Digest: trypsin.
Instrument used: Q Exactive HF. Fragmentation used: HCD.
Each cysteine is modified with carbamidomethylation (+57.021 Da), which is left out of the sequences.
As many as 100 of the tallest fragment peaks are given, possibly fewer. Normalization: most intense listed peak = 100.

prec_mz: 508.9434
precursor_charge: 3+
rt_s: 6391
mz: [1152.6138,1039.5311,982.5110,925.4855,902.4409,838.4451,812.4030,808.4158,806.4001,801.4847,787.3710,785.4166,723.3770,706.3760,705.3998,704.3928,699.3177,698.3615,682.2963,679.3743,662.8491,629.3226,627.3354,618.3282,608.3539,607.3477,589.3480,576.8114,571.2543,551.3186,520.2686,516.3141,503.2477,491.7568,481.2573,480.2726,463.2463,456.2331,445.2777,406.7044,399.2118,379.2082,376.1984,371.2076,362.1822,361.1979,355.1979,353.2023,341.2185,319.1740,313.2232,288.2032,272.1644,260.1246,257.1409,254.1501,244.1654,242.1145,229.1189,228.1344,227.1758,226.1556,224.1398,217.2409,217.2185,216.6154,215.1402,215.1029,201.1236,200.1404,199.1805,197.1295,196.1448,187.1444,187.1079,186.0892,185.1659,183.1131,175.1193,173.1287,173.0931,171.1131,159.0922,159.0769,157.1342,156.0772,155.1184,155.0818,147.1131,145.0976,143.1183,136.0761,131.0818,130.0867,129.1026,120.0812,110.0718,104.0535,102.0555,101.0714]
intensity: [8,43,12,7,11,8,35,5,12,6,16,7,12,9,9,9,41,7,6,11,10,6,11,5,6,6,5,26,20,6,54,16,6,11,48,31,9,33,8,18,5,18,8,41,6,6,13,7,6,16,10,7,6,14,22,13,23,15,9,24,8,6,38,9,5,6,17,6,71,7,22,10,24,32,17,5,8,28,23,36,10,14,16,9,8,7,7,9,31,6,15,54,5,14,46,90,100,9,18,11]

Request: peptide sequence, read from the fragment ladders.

Precursor neutral mass is 1523.808 Da (m/z 508.9434, charge state 3+).

Series: y; read from: C-terminus; start: water plus a proton (19.018):
y1 175.1193: +156.1015 = R
y3 319.1740: +144.0547 = a gap that fits G + S (order open)
y4 456.2331: +137.0591 = H
y5 571.2543: +115.0212 = D
y6 699.3177: +128.0634 = Q
y7 812.4030: +113.0853 = L/I
y8 925.4855: +113.0825 = L/I
y9 982.5110: +57.0255 = G
y10 1039.5311: +57.0201 = G
y11 1152.6138: +113.0827 = L/I
Step from the final y ion to the whole peptide (MH+): 372.20 = an open gap

Series: b; read from: N-terminus; start: a proton (1.007):
b2 201.1236: +200.1163 = a gap that fits L/I + S, or T + V (order open)
b3 272.1644: +71.0408 = A

The complement of y 1152.6138 lies 101.04 from b 272.1644: T

Reading, N- to C-terminus: <200.1163>ATLGGLLQDH<144.0547>R (unresolved stretches are given as masses). Any L could be I.

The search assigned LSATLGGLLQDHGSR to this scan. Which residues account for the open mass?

200.1163 Da is LS, whose residues add up to 200.116.
144.0547 Da is GS, whose residues add up to 144.053.
Peptide mass: 1523.806 Da (calculated).

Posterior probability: 99%
Assigned peaks:
* 101.0714 = immonium Q
* 110.0718 = immonium H
* 173.1287 = a2
* 175.1193 = y1
* 183.1131 = b2-H2O
* 201.1236 = b2
* 228.1344 = internal LGG
* 242.1145 = internal SAT-H2O
* 244.1654 = a3
* 254.1501 = b3-H2O
* 260.1246 = internal SAT
* 272.1644 = b3
* 319.1740 = y3
* 341.2185 = internal LGGL
* 355.1979 = b4-H2O
* 406.7044 = y7++
* 456.2331 = y4
* 463.2463 = y8++
* 491.7568 = y9++
* 520.2686 = y10++
* 571.2543 = y5
* 576.8114 = y11++
* 618.3282 = y12-H2O++
* 627.3354 = y12++
* 662.8491 = y13++
* 682.2963 = y6-NH3
* 699.3177 = y6
* 706.3760 = y14++
* 812.4030 = y7
* 925.4855 = y8
* 982.5110 = y9
* 1039.5311 = y10
* 1152.6138 = y11